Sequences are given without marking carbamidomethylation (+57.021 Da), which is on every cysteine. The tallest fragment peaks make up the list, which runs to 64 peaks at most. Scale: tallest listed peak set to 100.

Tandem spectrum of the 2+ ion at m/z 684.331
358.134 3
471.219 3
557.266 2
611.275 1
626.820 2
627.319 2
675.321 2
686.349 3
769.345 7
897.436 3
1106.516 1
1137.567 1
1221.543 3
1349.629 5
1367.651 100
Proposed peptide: DNQLKPDSHADK (0.99)
Modifications: none
Elemental formula: C56H90N18O22
Theoretical neutral mass: 1366.6477 Da
Backbone bonds with an ion: 7 of 11
Residues the ladder does not order: N2-Q3, P6-D7, S8-A10
Fragment assignments: 557.266 [y5]; 769.345 [y7]; 897.436 [y8]; 626.820 [y11(2+)]; 358.134 [b3]; 471.219 [b4]; 1106.516 [b10]; 1221.543 [b11]; 611.275 [b11(2+)]; 675.321 [parent-H2O(2+)]; 1367.651 [parent]; 627.319 [y11(2+) iso1]

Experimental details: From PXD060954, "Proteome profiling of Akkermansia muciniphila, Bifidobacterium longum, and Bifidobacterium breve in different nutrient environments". Species sampled: Akkermansia muciniphila ATCC BAA-835. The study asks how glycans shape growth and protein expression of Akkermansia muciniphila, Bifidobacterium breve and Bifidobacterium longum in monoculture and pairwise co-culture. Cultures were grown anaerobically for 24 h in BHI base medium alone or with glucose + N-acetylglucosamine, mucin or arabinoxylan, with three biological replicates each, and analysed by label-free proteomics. The digesting enzyme was trypsin. Measured on timsTOF Pro.